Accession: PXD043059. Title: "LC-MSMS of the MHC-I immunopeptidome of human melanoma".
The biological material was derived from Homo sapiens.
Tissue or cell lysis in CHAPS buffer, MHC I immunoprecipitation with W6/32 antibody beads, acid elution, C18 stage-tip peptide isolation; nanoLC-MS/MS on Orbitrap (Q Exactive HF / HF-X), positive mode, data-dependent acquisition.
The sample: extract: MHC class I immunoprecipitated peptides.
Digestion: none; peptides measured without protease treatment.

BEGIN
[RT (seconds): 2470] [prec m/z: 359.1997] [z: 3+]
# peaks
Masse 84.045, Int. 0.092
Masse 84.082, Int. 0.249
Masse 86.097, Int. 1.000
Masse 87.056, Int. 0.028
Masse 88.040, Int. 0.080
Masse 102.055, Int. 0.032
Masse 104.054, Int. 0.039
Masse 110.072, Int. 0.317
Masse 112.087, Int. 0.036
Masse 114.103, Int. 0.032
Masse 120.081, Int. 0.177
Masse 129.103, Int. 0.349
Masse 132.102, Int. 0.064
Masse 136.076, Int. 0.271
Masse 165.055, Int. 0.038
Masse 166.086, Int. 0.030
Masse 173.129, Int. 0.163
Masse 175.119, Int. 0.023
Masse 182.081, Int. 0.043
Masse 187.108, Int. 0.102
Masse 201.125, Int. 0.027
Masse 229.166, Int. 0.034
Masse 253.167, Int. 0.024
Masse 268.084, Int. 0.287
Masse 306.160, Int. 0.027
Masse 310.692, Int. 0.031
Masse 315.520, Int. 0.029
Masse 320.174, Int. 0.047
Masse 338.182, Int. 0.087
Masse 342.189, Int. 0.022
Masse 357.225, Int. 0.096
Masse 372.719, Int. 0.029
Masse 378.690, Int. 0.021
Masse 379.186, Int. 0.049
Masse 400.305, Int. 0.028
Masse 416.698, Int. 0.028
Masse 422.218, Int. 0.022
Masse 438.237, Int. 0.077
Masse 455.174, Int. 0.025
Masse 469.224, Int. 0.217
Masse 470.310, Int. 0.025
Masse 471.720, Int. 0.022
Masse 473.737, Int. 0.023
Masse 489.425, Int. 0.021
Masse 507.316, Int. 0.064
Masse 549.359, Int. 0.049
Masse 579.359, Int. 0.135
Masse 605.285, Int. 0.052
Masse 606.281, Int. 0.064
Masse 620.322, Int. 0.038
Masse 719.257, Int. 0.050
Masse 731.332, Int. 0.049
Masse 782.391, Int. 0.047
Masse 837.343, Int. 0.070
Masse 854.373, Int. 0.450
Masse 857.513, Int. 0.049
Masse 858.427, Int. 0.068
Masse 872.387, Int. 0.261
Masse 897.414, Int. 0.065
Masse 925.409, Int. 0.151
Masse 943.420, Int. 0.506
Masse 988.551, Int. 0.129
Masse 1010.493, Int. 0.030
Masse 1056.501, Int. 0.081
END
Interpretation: SLRLHYRM - near certain
Modifications: none; Formula: C47H78N16O11S; Monoisotopic mass: 1074.5757 Da; Mass error: +1.5 ppm; Intensity explained: 36%; Observed mass: 1074.577 Da; Stretches of unproven order: R7-M8
What each peak is:
86.097	imm L/I
110.072	imm H
136.076	imm Y
469.224	y3
173.129	a2
988.551	y7
357.225	b3
438.237	y6++
606.281	y4
104.054	imm M
112.087	imm R-NH3
306.160	y2
201.125	b2
470.310	b4